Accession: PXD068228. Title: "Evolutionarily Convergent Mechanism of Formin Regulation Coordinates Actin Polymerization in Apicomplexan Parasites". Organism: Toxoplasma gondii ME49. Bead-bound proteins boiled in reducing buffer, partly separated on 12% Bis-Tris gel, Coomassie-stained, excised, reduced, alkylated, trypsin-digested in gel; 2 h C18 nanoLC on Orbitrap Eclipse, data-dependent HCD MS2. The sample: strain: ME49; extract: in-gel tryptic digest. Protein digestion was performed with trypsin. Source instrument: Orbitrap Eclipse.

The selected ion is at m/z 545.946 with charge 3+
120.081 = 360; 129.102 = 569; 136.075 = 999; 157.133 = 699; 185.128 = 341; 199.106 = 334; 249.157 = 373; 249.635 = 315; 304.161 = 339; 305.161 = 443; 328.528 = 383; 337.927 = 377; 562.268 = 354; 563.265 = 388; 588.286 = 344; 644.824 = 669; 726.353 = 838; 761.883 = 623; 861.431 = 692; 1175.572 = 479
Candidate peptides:
1. LAYLDAQKEQEAEK (confidence 90%)
Modifications: none
Calculated mass: 1634.8152 Da
Intensity explained: 63%
Backbone bonds with an ion: 5 of 13
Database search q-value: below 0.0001
Taxon: Toxoplasma gondii
Measured neutral mass: 1634.816 Da
What each peak is: 136.08 = immonium Y | 726.35 = y12++ | 157.13 = a2+ | 861.43 = y7+ | 644.82 = y11++ | 761.88 = y13++ | 129.10 = y1-H2O+ | 1175.57 = y10+ | 588.29 = y10++ | 185.13 = b2+